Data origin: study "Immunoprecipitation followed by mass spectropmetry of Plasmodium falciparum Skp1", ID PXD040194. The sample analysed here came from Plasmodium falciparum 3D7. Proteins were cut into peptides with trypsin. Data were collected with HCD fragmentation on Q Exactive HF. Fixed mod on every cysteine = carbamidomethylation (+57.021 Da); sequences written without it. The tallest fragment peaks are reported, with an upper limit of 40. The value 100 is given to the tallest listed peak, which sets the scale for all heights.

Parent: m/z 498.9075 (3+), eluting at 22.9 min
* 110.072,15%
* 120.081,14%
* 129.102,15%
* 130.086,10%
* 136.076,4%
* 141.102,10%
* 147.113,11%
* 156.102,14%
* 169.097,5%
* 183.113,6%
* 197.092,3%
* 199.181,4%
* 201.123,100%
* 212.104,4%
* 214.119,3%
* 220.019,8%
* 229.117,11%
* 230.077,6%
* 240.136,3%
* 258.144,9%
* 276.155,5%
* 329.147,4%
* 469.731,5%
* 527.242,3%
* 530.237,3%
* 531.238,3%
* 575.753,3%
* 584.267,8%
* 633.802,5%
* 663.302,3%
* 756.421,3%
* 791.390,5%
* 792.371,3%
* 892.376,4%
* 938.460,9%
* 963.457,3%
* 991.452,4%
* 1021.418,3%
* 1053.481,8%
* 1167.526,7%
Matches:
  DIVNDFTREEEK (confidence 99%)
Modifications: none; Mass error: +0.6 ppm; Cleavages seen: 7 of 11; Protein: Suppressor of kinetochore protein 1, putative (PF3D7_1367000, Q8ID38); Location: 139-150; Organism: Plasmodium falciparum; Cleavage: one end was not made by the enzyme; Residues the ladder does not order: D1-I2, T7-E10
Ions assigned: 201.12 is a2; 129.10 is y1-18; 120.08 is imm. F; 229.12 is b2; 147.11 is y1; 130.09 is y1-17; 258.14 is y2-18; 938.46 is y7; 584.27 is y9^2; 1053.48 is y8; 1167.53 is y9; 230.08 is int. ND; 469.73 is y7^2; 791.39 is y6; 276.16 is y2; 633.80 is y10^2; 329.15 is int. VND; 214.12 is int. VN; 575.75 is y9-17^2; 527.24 is y8^2